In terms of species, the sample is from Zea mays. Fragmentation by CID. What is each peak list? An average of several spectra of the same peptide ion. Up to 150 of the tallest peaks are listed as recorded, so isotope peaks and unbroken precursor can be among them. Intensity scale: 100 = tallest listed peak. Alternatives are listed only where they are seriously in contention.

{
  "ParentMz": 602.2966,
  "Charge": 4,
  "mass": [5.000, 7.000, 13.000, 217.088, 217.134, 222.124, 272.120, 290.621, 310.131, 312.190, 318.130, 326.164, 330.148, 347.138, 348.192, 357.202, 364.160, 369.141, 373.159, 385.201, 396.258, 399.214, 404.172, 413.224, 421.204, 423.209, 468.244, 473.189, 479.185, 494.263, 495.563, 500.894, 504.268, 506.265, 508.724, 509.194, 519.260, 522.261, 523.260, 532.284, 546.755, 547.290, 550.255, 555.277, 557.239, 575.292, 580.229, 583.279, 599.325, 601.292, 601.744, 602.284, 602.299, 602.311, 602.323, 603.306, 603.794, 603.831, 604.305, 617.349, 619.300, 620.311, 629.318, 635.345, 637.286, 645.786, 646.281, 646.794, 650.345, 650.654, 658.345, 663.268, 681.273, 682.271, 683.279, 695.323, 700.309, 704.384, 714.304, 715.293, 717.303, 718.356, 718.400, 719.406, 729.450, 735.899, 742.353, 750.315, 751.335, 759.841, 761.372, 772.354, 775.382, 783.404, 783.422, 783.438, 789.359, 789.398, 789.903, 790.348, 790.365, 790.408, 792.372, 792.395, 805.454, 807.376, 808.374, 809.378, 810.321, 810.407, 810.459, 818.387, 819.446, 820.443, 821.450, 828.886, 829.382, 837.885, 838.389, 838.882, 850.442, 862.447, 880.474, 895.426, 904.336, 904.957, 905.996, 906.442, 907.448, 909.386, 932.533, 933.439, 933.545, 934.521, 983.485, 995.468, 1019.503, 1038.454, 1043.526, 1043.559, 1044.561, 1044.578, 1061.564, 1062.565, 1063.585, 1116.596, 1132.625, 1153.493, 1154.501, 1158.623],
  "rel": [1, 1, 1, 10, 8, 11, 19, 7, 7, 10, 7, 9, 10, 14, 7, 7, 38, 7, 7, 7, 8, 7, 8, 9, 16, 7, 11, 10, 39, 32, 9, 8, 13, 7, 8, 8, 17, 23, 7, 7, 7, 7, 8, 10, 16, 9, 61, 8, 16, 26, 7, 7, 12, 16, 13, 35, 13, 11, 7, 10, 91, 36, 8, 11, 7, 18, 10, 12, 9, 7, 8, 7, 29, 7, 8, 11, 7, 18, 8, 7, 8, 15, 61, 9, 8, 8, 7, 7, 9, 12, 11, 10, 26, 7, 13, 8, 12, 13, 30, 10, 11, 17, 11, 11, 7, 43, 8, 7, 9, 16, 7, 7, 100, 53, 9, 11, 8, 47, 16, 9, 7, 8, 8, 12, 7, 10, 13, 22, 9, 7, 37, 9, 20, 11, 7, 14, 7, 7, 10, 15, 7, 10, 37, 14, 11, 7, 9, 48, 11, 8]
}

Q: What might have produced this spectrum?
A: KYEPTIGVEVHPLDFTTN(+0.98)C(+57.02)GK
Est. probability: 99%
Lower-ranked matches: -

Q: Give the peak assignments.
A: 619.300 is b5 | 580.229 is y5 | 1153.493 is y10 | 837.885 is y15^2 | 479.185 is y4 | 364.160 is y3 | 620.311 is b5 iso1 | 789.903 is b14^2 | 681.273 is y6 | 645.786 is y11^2 | 790.408 is b14^2 iso1 | 421.204 is b3 | 838.389 is y15^2 iso1 | 347.138 is y3-17 | 789.398 is b7 | 759.841 is y13^2 | 1154.501 is y10 iso1 | 695.323 is y12^2 | 828.886 is y15-18^2 | 646.281 is y11^2 iso1 | 312.190 is internal-PTI | 904.957 is b16-18^2 | 326.164 is internal-PLD | 838.882 is y15^2 iso2 | 751.335 is y13-17^2 | 810.321 is y7-18 | 404.172 is b3-17 | 829.382 is y15-18^2 iso1 | 1038.454 is y9-18 | 663.268 is y6-18 | 290.621 is y5^2 | 602.284 is p^4 | 318.130 is internal-TTN(+0.98) | 385.201 is internal-GVEV | 1116.596 is b10 | 399.214 is internal-IGVE | 682.271 is y6 iso1

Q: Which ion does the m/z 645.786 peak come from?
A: The identity of the m/z 645.786 peak is y11^2: the last 11 residues (HPLDFTTNCGK), charge 2+.